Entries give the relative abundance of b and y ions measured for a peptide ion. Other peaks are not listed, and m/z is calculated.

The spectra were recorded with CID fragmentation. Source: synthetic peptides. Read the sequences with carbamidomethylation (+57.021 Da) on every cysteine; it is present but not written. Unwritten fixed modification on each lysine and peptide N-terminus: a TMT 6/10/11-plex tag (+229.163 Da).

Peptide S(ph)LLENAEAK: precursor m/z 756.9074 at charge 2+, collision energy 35
376.276 ... 49 y1+
397.169 ... 31 b1+
445.743 ... 2 y6++
447.313 ... 100 y2+
502.285 ... 1 y7++
510.253 ... 6 b2+
558.827 ... 9 y8++
576.355 ... 41 y3+
623.337 ... 51 b3+
647.393 ... 52 y4+
761.435 ... 29 y5+
866.422 ... 28 b5+
890.478 ... 85 y6+
937.459 ... 20 b6+
1003.562 ... 62 y7+
1066.502 ... 40 b7+
1116.646 ... 85 y8+
1137.539 ... 20 b8+

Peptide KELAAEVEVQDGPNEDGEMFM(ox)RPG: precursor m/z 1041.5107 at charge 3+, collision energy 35
329.193 ... 4 y3+
358.739 ... 4 b2++
415.281 ... 3 b3++
450.800 ... 7 b4++
476.229 ... 5 y4+
486.318 ... 11 b5++
550.839 ... 29 b6++
587.428 ... 4 b1+
600.374 ... 34 b7++
623.297 ... 13 y5+
649.761 ... 1 y11++
664.895 ... 100 b8++
698.287 ... 8 y12++
714.429 ... 40 b9++
716.471 ... 6 b2+
726.798 ... 6 y13++
754.337 ... 15 y6+
778.458 ... 52 b10++
784.311 ... 4 y14++
829.555 ... 6 b3+
835.972 ... 100 b11++
848.341 ... 6 y15++
864.483 ... 37 b12++
883.380 ... 5 y7+
897.875 ... 5 y16++
900.592 ... 7 b4+
913.009 ... 5 b13++
940.402 ... 34 y8+
962.396 ... 10 y17++
970.030 ... 10 b14++
971.629 ... 10 b5+
1011.930 ... 4 y18++
1055.428 ... 11 y9+
1092.065 ... 40 b16++
1100.672 ... 13 b6+
1111.970 ... 2 y20++
1120.576 ... 4 b17++
1184.471 ... 9 y10+
1185.097 ... 28 b18++
1199.740 ... 12 b7+
1250.618 ... 26 b19++
1298.514 ... 3 y11+
1324.152 ... 15 b20++
1328.783 ... 16 b8+
1395.567 ... 15 y12+
1397.669 ... 22 b21++
1427.851 ... 17 b9+
1452.588 ... 39 y13+
1475.720 ... 6 b22++
1555.910 ... 7 b10+
1567.615 ... 15 y14+
1670.937 ... 13 b11+
1695.674 ... 6 y15+
1727.958 ... 4 b12+
1794.742 ... 3 y16+
1923.785 ... 3 y17+

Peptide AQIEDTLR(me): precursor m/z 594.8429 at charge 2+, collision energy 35
189.135 ... 9 y1+
301.207 ... 7 b1+
302.219 ... 2 y2+
324.172 ... 1 y5++
403.266 ... 66 y3+
429.266 ... 11 b2+
518.293 ... 13 y4+
542.350 ... 11 b3+
647.336 ... 6 y5+
671.393 ... 22 b4+
760.420 ... 9 y6+
786.419 ... 100 b5+
887.467 ... 20 b6+
888.479 ... 10 y7+
1000.551 ... 20 b7+

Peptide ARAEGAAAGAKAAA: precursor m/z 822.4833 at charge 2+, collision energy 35
301.207 ... 1 b1+
428.746 ... 2 b7++
457.308 ... 7 b2+
494.293 ... 1 y10++
528.346 ... 3 b3+
558.814 ... 2 y11++
594.333 ... 9 y12++
657.388 ... 43 b4+
660.424 ... 6 y5+
672.383 ... 9 y13++
706.922 ... 58 b11++
714.410 ... 8 b5+
717.446 ... 5 y6+
742.441 ... 100 b12++
777.959 ... 82 b13++
785.447 ... 3 b6+
788.483 ... 10 y7+
856.484 ... 4 b7+
859.520 ... 7 y8+
927.521 ... 1 b8+
930.557 ... 3 y9+
984.542 ... 5 b9+
987.578 ... 27 y10+
1116.621 ... 3 y11+
1187.658 ... 5 y12+

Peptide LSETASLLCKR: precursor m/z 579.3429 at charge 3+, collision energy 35
175.119 ... 8 y1+
266.692 ... 4 y2++
343.254 ... 18 b1+
346.707 ... 4 y3++
403.249 ... 6 y4++
430.286 ... 8 b2+
459.791 ... 6 y5++
503.307 ... 8 y6++
532.377 ... 2 y2+
538.826 ... 12 y7++
559.329 ... 35 b3+
589.350 ... 49 y8++
653.871 ... 14 y9++
660.377 ... 12 b4+
692.407 ... 10 y3+
697.387 ... 100 y10++
731.414 ... 16 b5+
781.455 ... 63 b10++
805.492 ... 12 y4+
818.446 ... 29 b6+
918.576 ... 2 y5+
931.530 ... 16 b7+
1005.608 ... 4 y6+
1044.614 ... 4 b8+

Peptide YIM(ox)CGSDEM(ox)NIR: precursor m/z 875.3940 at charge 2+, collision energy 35
288.203 ... 3 y2+
393.234 ... 29 b1+
506.318 ... 32 b2+
549.281 ... 15 y4+
653.353 ... 15 b3+
678.324 ... 80 y5+
679.281 ... 17 y11++
793.351 ... 5 y6+
813.384 ... 36 b4+
937.404 ... 10 y8+
957.437 ... 5 b6+
1072.464 ... 100 b7+
1097.435 ... 14 y9+
1201.507 ... 22 b8+
1244.470 ... 14 y10+
1348.542 ... 2 b9+
1357.554 ... 14 y11+
1462.585 ... 3 b10+
1575.669 ... 7 b11+

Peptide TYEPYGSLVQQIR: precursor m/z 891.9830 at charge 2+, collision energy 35
331.218 ... 9 b1+
416.262 ... 1 y3+
450.767 ... 2 y8++
494.281 ... 14 b2+
544.320 ... 4 y4+
580.825 ... 1 y10++
623.324 ... 62 b3+
643.389 ... 3 y5+
720.377 ... 3 b4+
756.473 ... 3 y6+
843.505 ... 5 y7+
883.440 ... 18 b5+
900.526 ... 8 y8+
940.461 ... 4 b6+
1027.493 ... 6 b7+
1063.589 ... 4 y9+
1140.578 ... 9 b8+
1160.642 ... 100 y10+
1239.646 ... 14 b9+
1289.685 ... 16 y11+
1367.704 ... 6 b10+
1452.748 ... 17 y12+
1495.763 ... 4 b11+
1608.847 ... 6 b12+

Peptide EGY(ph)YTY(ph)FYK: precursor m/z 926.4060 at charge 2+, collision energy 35
359.213 ... 59 b1+
376.276 ... 87 y1+
416.234 ... 28 b2+
515.746 ... 2 y5++
539.339 ... 77 y2+
659.264 ... 84 b3+
686.407 ... 100 y3+
718.793 ... 2 y7++
747.303 ... 4 y8++
822.327 ... 65 b4+
929.437 ... 6 y4+
1030.485 ... 59 y5+
1166.405 ... 28 b6+
1193.548 ... 80 y6+
1313.473 ... 42 b7+
1436.578 ... 11 y7+
1476.536 ... 74 b8+
1493.599 ... 64 y8+

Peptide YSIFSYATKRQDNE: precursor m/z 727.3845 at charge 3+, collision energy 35
393.234 ... 33 b1+
480.266 ... 33 b2+
560.301 ... 17 y7++
593.350 ... 67 b3+
661.290 ... 17 y5+
740.418 ... 50 b4+
760.432 ... 33 b9++
794.402 ... 50 y11++
827.450 ... 50 b5+
838.482 ... 17 b10++
850.944 ... 33 y12++
894.460 ... 100 y13++
990.513 ... 33 b6+
1061.551 ... 17 b7+